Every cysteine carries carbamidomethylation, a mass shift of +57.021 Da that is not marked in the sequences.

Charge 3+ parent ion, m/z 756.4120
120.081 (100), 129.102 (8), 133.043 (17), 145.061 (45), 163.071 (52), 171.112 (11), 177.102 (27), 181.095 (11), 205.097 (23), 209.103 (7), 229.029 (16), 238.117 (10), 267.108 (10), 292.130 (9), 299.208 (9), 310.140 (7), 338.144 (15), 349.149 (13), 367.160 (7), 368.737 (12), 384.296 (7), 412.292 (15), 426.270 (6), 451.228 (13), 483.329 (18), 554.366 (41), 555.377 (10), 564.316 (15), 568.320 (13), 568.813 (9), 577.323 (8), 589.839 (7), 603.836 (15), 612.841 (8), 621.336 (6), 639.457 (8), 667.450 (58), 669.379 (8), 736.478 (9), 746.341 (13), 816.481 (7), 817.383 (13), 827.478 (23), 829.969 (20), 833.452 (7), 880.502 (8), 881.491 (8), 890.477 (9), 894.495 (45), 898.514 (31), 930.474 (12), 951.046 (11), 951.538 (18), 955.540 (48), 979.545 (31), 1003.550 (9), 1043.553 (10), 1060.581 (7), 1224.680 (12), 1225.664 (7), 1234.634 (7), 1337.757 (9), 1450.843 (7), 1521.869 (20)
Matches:
#1 KGLIAAICAGPTALLAHEIGFGS - confident, 99%
PTMs: only the fixed ones; Monoisotopic mass: 2266.2144 Da; Error: -0.1 ppm; Intensity explained: 83%; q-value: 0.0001; Protein's organism: Homo sapiens; Neutral mass: 2266.214 Da
Peaks accounted for:
  120.081 Imm-F
  667.450 b7
  163.071 y2
  955.540 b10
  145.061 y2-H2O
  894.495 b18²⁺
  554.366 b6
  979.545 b20²⁺
  898.514 b9
  177.102 int GF-CO
  205.097 int GF
  827.478 b8
  1521.869 b16
  829.969 b17²⁺
  483.329 b5
  133.043 Imm-C(cam)
  603.836 b13-H2O²⁺
  412.292 b4
  338.144 int AHE
  349.149 y4-H2O
  451.228 int LAHE
  568.320 b12-H2O²⁺
  817.383 y8
  746.341 y7
  1224.680 b13
  930.474 y9
  951.046 b19²⁺
  171.112 int GL
  267.108 int HE
  1043.553 y10
  292.130 y3-H2O
  568.813 b12-NH3²⁺
  299.208 b3
  1337.757 b14
  669.379 b14²⁺
  880.502 b9-H2O
  612.841 b13²⁺
  881.491 b9-NH3
  577.323 b12²⁺
  639.457 a7
  209.103 int AH
  384.296 a4
  1450.843 b15
  310.140 y3
  367.160 y4

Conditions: The analysed material came from Homo sapiens. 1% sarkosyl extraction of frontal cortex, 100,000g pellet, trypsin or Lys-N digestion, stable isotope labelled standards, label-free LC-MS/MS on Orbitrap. Conditions of this sample: material: frontal cortex; clinical group: Alzheimer's disease. Enzymatic digestion was performed using Lys-N. The instrument was Orbitrap Eclipse, and the fragmentation method was HCD.